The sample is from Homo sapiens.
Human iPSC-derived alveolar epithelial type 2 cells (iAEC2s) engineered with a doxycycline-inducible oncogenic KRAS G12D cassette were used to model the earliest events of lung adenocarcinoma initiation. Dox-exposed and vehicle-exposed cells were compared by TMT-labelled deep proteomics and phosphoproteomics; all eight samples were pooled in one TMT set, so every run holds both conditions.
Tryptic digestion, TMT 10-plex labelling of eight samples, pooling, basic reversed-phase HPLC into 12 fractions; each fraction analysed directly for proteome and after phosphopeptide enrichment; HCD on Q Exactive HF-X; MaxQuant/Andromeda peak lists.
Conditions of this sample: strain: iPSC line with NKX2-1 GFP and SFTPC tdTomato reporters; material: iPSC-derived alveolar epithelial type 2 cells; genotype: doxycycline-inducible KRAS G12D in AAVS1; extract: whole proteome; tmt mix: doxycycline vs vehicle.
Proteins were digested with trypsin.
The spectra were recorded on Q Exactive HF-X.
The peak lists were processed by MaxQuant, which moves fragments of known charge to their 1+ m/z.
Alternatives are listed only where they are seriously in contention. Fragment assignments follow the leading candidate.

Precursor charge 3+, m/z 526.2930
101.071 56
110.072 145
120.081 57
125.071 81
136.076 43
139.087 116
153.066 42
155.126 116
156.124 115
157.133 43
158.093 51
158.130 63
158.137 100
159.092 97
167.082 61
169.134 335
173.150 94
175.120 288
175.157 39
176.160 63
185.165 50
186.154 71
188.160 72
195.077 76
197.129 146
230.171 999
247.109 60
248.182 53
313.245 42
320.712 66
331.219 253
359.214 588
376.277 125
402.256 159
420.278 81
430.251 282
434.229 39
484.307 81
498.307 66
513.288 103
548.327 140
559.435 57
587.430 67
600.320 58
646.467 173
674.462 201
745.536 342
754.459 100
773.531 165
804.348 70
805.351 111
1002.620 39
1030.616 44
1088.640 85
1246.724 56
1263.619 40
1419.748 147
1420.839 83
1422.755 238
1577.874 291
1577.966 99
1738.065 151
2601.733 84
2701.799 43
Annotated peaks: y_1-NH3 158.09; Imm-W 159.09; y_1 175.12; cleaved tag 230.17; a_1 559.44; b_1 587.43; a_2 646.47; b_2 674.46; a_3 745.54; b_3 773.53; y_6 804.35; a_5 1002.62; b_5 1030.62
Peptide call: (+229.16)-K(+229.16)SVPC(+57.02)GWER, 98%
Molecular formula: C64[13C]8H115N17[15N]2O18S | Theoretical neutral mass: 1575.8597 Da | Mass error: -1.6 ppm | Matched intensity: 31% | Bond coverage: 5 of 8 | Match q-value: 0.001 | Order not fixed by the main ion series: P4-C5, G6-E8